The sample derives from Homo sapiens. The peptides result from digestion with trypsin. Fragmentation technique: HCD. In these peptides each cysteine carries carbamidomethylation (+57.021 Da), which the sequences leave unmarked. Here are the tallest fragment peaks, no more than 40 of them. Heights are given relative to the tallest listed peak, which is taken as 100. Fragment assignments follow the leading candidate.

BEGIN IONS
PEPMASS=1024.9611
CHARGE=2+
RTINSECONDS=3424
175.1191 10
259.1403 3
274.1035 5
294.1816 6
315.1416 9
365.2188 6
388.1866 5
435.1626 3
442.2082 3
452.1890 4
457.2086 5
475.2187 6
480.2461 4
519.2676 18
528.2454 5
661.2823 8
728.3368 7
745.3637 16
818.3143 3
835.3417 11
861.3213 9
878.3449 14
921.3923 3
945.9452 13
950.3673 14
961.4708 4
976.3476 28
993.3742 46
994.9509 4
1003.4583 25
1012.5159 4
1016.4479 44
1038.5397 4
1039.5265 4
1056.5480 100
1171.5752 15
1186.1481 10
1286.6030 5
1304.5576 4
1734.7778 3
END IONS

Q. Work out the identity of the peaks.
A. 175.1191 -> y1+, 519.2676 -> y4+, 745.3637 -> y6+, 480.2461 -> y8++, 1056.5480 -> y9+, 1171.5752 -> y10+, 1286.6030 -> y11+, 1734.7778 -> y15+, 945.9452 -> y16++, 315.1416 -> b2+, 878.3449 -> b7+, 993.3742 -> b8+, 1304.5576 -> b11+, 259.1403 -> y2-NH3+, 728.3368 -> y6-NH3+, 1038.5397 -> y9-H2O+, 1039.5265 -> y9-NH3+, 452.1890 -> b4-NH3+, 861.3213 -> b7-NH3+, 976.3476 -> b8-NH3+, 1016.4479 -> parent-NH3++

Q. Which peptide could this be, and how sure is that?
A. [Carbamyl]-DRGPMYDDPTLPEGWTR, probability 99%